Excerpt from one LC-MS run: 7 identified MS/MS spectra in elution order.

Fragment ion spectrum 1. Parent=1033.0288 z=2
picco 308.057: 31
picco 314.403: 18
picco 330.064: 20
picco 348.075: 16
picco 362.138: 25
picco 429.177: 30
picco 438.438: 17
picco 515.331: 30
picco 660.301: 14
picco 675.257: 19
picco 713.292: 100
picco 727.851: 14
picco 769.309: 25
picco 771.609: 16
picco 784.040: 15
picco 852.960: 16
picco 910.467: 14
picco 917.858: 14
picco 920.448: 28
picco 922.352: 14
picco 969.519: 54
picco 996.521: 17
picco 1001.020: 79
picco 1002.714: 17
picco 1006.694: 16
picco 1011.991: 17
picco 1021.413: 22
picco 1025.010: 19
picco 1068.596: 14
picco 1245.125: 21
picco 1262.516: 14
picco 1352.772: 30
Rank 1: VM(ox)DVHDGKVVSTHEQVLR
Match confidence: 90%
PTMs: oxidation on M2; Elemental formula: C87H145N27O29S; Theoretical neutral mass: 2064.0422 Da; Share of listed intensity explained: 32%; Cleavages seen: 5 of 17; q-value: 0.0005; Stretches of unproven order: V1-D3, V4-D6, G7-V9, S11-E14, Q15-R18
Assigned peaks:
  362.138 b3
  515.331 y4
  713.292 b6
  969.519 y8
  1068.596 y9
  1352.772 y12

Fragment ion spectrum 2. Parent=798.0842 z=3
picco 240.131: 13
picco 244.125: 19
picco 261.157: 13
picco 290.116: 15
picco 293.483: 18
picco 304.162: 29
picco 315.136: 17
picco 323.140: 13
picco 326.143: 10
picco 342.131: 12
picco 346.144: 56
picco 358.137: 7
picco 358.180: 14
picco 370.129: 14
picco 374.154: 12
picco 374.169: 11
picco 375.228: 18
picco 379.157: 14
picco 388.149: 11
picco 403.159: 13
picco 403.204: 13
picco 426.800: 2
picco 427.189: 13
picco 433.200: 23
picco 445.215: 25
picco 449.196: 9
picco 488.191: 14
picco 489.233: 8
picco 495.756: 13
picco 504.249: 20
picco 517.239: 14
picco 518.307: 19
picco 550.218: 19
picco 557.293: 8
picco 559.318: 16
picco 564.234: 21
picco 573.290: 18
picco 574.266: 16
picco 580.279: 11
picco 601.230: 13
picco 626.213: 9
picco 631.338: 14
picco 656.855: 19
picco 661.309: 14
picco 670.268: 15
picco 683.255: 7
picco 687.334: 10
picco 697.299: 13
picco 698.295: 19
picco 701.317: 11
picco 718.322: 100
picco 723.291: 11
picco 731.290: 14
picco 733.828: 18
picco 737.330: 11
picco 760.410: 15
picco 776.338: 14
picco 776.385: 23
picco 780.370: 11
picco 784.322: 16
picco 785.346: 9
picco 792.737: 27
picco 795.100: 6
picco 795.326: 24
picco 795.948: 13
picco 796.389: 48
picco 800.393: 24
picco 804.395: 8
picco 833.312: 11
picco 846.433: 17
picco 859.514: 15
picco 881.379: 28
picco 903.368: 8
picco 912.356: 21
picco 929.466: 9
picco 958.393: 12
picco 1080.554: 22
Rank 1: VMDVHDGKVVSTHEQVLRTKN
Match confidence: 90%
PTMs: none; Elemental formula: C101H170N32O33S; Theoretical neutral mass: 2391.2329 Da; Share of listed intensity explained: 15%; Cleavages seen: 6 of 20; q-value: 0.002; Stretches of unproven order: V1-D3, H5-D6, G7-V10, S11-L17, R18-T19, K20-N21
Assigned peaks:
  261.157 y2
  346.144 b3
  433.200 b8-NH3^2
  445.215 b4
  518.307 y4
  656.855 y11^2
  697.299 b6
  929.466 b17-NH3^2
  1080.554 b10

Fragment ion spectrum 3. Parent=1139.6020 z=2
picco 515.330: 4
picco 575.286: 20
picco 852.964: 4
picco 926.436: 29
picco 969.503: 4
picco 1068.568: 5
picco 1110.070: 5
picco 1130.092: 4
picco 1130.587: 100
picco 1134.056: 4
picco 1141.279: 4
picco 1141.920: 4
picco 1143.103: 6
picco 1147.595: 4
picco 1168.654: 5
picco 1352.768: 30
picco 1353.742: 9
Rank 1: TKVMDVHDGKVVSTHEQVLR
Match confidence: 90%
PTMs: none; Elemental formula: C97H164N30O31S; Theoretical neutral mass: 2277.1899 Da; Share of listed intensity explained: 79%; Cleavages seen: 5 of 19; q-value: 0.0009; Stretches of unproven order: T1-D5, V6-D8, G9-V11, S13-E16, Q17-R20
Assigned peaks:
  515.330 y4
  575.286 b5
  926.436 b8
  969.503 y8
  1068.568 y9
  1130.587 precursor-H2O^2
  1352.768 y12

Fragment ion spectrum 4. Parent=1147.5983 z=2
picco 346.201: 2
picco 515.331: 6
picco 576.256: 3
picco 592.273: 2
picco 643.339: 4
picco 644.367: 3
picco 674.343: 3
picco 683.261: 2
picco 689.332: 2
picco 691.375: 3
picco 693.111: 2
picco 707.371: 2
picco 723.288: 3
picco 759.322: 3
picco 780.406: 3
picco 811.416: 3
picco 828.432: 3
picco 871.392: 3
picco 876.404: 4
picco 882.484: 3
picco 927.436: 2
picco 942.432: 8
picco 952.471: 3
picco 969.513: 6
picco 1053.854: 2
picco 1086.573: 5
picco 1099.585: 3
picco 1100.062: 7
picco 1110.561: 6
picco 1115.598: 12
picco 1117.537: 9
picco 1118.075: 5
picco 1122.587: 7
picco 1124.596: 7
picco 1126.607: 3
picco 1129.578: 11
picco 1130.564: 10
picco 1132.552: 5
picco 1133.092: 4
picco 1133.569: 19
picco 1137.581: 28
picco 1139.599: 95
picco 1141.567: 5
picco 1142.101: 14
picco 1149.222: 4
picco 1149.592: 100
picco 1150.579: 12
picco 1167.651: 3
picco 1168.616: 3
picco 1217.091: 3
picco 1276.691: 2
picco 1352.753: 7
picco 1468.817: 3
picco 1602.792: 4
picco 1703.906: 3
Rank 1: TKVM(ox)DVHDGKVVSTHEQVLR
Match confidence: 90%
PTMs: oxidation on M4; Elemental formula: C97H164N30O32S; Theoretical neutral mass: 2293.1849 Da; Share of listed intensity explained: 11%; Cleavages seen: 7 of 19; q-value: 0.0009; Stretches of unproven order: T1-D5, V6-D8, G9-K10, T14-H15, Q17-R20
Assigned peaks:
  515.331 y4
  644.367 y5
  882.484 y7
  942.432 b8
  952.471 y8-NH3
  969.513 y8
  1115.598 precursor-CH4SO^2
  1167.651 y10
  1352.753 y12
  1703.906 y15

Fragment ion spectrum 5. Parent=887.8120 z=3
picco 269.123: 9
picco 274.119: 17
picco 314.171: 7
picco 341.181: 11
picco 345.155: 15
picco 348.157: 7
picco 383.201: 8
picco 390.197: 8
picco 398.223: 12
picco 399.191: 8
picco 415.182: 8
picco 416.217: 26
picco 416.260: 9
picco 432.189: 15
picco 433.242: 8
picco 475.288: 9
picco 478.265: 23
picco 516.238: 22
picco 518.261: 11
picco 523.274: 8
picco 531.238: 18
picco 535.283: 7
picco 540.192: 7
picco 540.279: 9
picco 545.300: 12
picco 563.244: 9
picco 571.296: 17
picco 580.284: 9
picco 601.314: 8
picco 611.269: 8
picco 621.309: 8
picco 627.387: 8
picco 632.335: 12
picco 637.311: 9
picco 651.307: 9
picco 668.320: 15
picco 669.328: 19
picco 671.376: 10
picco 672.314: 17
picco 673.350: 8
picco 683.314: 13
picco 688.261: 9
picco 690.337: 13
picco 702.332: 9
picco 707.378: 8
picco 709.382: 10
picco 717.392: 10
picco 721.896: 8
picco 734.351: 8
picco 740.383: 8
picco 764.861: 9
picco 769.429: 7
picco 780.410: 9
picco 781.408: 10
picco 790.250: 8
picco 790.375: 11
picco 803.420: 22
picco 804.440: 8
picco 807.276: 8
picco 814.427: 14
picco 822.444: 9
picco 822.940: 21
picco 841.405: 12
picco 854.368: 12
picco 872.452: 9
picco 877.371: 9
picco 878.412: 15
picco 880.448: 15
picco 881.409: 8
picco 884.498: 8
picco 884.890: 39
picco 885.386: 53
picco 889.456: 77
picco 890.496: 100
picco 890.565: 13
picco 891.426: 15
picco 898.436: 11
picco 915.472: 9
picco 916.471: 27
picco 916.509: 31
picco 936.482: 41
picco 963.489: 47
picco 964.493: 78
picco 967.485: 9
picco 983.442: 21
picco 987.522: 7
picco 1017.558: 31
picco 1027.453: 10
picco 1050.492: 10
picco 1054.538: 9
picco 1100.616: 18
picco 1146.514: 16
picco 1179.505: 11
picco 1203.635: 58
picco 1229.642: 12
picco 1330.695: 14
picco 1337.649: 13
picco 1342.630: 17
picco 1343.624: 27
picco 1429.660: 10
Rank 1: FLEQQNKVLETKWTLLQEQGTK
Match confidence: 99%
PTMs: none; Elemental formula: C120H193N31O37; Theoretical neutral mass: 2660.4174 Da; Share of listed intensity explained: 19%; Cleavages seen: 12 of 21; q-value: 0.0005; Stretches of unproven order: F1-E3, Q5-V8, Q17-E18, Q19-K22
Assigned peaks:
  390.197 b3
  416.217 y4-NH3
  433.242 y4
  518.261 b4
  690.337 y6
  781.408 y13^2
  803.420 y7
  814.427 b13-NH3^2
  822.940 b13^2
  916.509 y8
  987.522 b8
  1017.558 y9
  1100.616 b9
  1203.635 y10
  1229.642 b10
  1330.695 b11

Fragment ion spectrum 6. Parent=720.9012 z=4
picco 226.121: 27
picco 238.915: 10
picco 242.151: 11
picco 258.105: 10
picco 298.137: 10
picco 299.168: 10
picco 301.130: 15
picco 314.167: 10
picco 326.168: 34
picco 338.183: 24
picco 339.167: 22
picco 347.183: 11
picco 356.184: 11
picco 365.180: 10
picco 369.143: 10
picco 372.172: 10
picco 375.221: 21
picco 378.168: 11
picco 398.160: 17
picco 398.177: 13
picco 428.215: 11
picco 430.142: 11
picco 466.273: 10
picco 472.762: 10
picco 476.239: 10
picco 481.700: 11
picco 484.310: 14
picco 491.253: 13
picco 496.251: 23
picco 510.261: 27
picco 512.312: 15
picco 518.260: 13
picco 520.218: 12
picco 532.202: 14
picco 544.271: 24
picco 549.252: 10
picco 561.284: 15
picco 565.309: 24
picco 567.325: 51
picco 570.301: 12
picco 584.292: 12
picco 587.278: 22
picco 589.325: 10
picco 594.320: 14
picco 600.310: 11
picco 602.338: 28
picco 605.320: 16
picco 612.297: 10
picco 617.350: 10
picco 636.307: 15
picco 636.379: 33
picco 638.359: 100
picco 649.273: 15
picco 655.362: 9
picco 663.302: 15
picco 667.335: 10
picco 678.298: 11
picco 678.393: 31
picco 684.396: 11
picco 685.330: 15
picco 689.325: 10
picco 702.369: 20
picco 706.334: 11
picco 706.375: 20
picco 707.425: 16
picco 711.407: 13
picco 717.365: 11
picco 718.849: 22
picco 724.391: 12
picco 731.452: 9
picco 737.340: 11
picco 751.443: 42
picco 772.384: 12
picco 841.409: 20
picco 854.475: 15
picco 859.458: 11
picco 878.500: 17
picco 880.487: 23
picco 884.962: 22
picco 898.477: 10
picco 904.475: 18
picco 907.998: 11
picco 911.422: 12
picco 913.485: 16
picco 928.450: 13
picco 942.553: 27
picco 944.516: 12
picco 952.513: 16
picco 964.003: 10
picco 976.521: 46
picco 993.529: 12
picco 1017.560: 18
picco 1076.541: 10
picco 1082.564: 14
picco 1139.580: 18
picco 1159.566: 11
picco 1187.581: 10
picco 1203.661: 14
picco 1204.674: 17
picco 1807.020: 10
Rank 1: LLKEYQELMNVKLALDVEIATYRK
Match confidence: 90%
PTMs: none; Elemental formula: C131H218N32O38S; Theoretical neutral mass: 2879.5831 Da; Share of listed intensity explained: 16%; Cleavages seen: 8 of 23; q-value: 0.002; Stretches of unproven order: L1-E4, Y5-E7, M9-V17, Y22-K24
Assigned peaks:
  466.273 y3
  484.310 b4
  567.325 y4
  638.359 y5
  751.443 y6
  880.487 y7
  904.475 b7
  1017.560 b8

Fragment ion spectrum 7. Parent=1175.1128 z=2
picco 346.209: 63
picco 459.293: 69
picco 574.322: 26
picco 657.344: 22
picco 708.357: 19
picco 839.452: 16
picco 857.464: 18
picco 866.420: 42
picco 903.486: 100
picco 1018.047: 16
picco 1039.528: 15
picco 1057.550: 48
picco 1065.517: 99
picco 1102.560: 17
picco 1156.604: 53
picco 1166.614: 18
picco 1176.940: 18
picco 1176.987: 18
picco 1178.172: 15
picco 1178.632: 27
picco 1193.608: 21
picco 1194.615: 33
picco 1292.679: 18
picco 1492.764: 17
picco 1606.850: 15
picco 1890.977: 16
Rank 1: SLDLDSIIAEVKAQYEDIAQK
Match confidence: 90%
PTMs: none; Elemental formula: C103H169N25O37; Theoretical neutral mass: 2348.2111 Da; Share of listed intensity explained: 74%; Cleavages seen: 9 of 20; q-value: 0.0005; Stretches of unproven order: S1-D5, S6-I8, A9-E10, A13-Q14, Y15-E16, A19-K21
Assigned peaks:
  346.209 y3
  459.293 y4
  574.322 y5
  839.452 b8-H2O
  857.464 b8
  866.420 y7
  903.486 y16^2
  1039.528 b10-H2O
  1057.550 b10
  1065.517 y9
  1156.604 b11
  1166.614 precursor-NH3^2
  1193.608 y10
  1292.679 y11
  1492.764 y13

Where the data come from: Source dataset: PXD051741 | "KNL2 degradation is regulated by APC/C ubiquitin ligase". The sample was taken from Arabidopsis thaliana. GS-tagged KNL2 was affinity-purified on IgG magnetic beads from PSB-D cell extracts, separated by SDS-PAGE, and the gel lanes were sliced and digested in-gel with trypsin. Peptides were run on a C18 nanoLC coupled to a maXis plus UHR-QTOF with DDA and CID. The sample: extract: IgG bead affinity purification, in-gel tryptic digest. Protease for the digest: trypsin. The mass spectrometer used for acquisition was maXis.